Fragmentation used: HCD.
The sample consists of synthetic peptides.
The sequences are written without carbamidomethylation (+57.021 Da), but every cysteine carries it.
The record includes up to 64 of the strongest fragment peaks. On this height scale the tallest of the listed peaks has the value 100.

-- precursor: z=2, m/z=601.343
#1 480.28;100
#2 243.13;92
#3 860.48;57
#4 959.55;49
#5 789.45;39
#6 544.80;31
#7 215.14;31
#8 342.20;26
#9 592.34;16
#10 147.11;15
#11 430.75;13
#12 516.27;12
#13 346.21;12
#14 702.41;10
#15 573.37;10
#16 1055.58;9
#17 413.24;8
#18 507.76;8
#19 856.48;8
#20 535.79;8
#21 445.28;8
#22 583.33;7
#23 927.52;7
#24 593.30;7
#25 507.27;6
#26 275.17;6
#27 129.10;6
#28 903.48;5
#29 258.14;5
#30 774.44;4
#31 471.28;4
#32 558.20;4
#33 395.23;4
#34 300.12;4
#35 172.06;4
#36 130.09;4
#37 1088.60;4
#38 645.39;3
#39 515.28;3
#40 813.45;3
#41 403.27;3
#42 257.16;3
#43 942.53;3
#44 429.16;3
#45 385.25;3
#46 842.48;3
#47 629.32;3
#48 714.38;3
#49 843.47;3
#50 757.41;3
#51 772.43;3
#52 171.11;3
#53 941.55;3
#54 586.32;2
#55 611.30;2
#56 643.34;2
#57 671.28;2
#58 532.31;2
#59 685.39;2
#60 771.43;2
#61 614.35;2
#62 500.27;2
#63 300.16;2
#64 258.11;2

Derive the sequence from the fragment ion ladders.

Converting the precursor at m/z 601.343 (2+) to neutral mass gives 1200.671 Da.

From a start of water plus a proton (19.018), the y ions read from the C-terminal end:
y1 147.11: +128.09 = K
y2 275.17: +128.06 = Q
y3 346.21: +71.04 = A
y4 445.28: +99.07 = V
y5 573.37: +128.09 = K
y6 702.41: +129.04 = E
y7 789.45: +87.04 = S
y8 860.48: +71.03 = A
y9 959.55: +99.07 = V
y10 1088.60: +129.05 = E
Final y -> MH+: 113.08 = L/I

With a proton (1.007) as the starting point, the b ladder from the N-terminus reads:
b2 243.13: +242.12 = a gap, perhaps E + L/I, or K + N
b3 342.20: +99.07 = V
b4 413.24: +71.04 = A
b5 500.27: +87.03 = S
b6 629.32: +129.05 = E
b7 757.41: +128.09 = K
b8 856.48: +99.07 = V
b9 927.52: +71.04 = A
b10 1055.58: +128.06 = Q
Between the last b ion and the whole peptide (MH+ - H2O): 128.09 = K

The peptide that matches is LEVASEKVAQK, with a calculated mass of 1200.671 Da. The masses do not tell L from I, so that choice is not read from the ladders.

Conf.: 99%
Ion assignments: 147.11 y1 +K, 275.17 y2 +Q, 346.21 y3 +A, 445.28 y4 +V, 573.37 y5 +K, 702.41 y6 +E, 789.45 y7 +S, 395.23 y7(2+), 860.48 y8 +A, 430.75 y8(2+), 959.55 y9 +V, 480.28 y9(2+), 1088.60 y10 +E, 544.80 y10(2+), 243.13 b2 +LE, 342.20 b3 +V, 413.24 b4 +A, 500.27 b5 +S, 629.32 b6 +E, 757.41 b7 +K, 856.48 b8 +V, 927.52 b9 +A, 1055.58 b10 +Q, 129.10 y1-18, 130.09 y1-17, 257.16 y2-18, 258.14 y2-17, 685.39 y6-17, 771.43 y7-18, 842.48 y8-18, 942.53 y9-17, 471.28 y9-18(2+), 535.79 y10-18(2+), 611.30 b6-18, 215.14 a2, 385.25 a4, 592.34 precursor-18(2+), 171.11 int(VA), 300.16 int(EVA)